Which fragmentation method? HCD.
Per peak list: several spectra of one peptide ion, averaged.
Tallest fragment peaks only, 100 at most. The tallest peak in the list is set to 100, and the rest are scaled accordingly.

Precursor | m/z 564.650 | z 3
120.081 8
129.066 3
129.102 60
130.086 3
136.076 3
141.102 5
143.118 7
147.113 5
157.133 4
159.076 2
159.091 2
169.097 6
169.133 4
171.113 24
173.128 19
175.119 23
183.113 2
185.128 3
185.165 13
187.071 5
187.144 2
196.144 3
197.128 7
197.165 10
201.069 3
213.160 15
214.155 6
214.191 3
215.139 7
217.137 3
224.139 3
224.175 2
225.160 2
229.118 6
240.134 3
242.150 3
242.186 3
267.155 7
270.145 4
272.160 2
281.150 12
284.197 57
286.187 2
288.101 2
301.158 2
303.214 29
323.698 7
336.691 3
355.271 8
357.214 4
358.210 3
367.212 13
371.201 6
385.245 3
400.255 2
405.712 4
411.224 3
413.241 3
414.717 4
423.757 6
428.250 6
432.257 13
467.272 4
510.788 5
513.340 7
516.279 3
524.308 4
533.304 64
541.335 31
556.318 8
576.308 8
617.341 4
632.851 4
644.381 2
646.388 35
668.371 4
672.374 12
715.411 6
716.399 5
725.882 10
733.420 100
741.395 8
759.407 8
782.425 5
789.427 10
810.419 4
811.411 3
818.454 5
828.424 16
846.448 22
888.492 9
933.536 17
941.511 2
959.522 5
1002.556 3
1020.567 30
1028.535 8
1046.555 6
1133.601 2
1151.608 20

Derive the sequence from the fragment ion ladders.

The neutral mass is 1690.928 Da for the 3+ precursor at m/z 564.650.

Take water plus a proton (19.018) as the start and read the y series from the C-terminus:
y1 175.119: +156.101 = R
y2 303.214: +128.095 = K
y3 432.257: +129.043 = E
y4 533.304: +101.047 = T
y5 646.388: +113.084 = L/I
y6 733.420: +87.032 = S
y8 933.536: +200.116 = possibly L/I + S, or T + V
y9 1020.567: +87.031 = S
y10 1151.608: +131.041 = M
MH+ - last y ion: 540.33 = an unread stretch

b-ion ladder, read starting at the N-terminus, from a single proton (1.007):
b2 242.186: +241.179 = possibly K + L/I
b3 357.214: +115.028 = D
b4 428.250: +71.036 = A
b5 541.335: +113.085 = L/I
b6 672.374: +131.039 = M
b7 759.407: +87.033 = S
b9 959.522: +200.115 = possibly L/I + S, or T + V
b10 1046.555: +87.033 = S

Combined: [241.179 Da]DALMS[200.115 Da]SLTEKR. These steps give only the mass of each gap. Any L could be I.

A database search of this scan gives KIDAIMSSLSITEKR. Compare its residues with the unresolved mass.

241.179: KI, 241.179 by calculation
200.115: SL, 200.116 by calculation
Peptide mass: 1690.929 Da (calculated).

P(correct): 0.99
Ion assignments: 733.420 y6, 533.304 y4, 646.388 y5, 541.335 b5, 1020.567 y9, 303.214 y2, 175.119 y1, 1151.608 y10, 933.536 y8, 828.424 b8-H2O, 367.212 y6²⁺, 432.257 y3, 672.374 b6, 725.882 y13²⁺, 576.308 y10²⁺, 741.395 b7-H2O, 1028.535 b10-H2O, 759.407 b7, 215.139 int(IT), 267.155 y4²⁺, 197.128 int(IT-H2O), 513.340 a5, 323.698 y5²⁺, 428.250 b4, 1046.555 b10, 371.201 b7-H2O²⁺, 715.411 y6-H2O, 229.118 int(ID), 423.757 y7²⁺, 187.071 int(DA), 510.788 y9²⁺, 782.425 y14²⁺, 959.522 b9, 716.399 y6-NH3, 157.133 int(AI-CO), 524.308 b5-NH3, 357.214 b3, 632.851 y11²⁺, 414.717 b8-H2O²⁺, 467.272 y8²⁺, 668.371 y12²⁺, 242.186 b2, 1002.556 y9-H2O, 185.128 int(AI), 516.279 y4-NH3, 411.224 b4-NH3, 336.691 b6²⁺, 214.191 a2, 413.241 int(IDAI), 358.210 y6-H2O²⁺, 941.511 b9-H2O, 644.381 a6, 286.187 y2-NH3, 224.175 b2-H2O, 159.076 int(DA-CO), 1133.601 y10-H2O, 225.160 b2-NH3, 187.144 int(IT-CO), 400.255 a4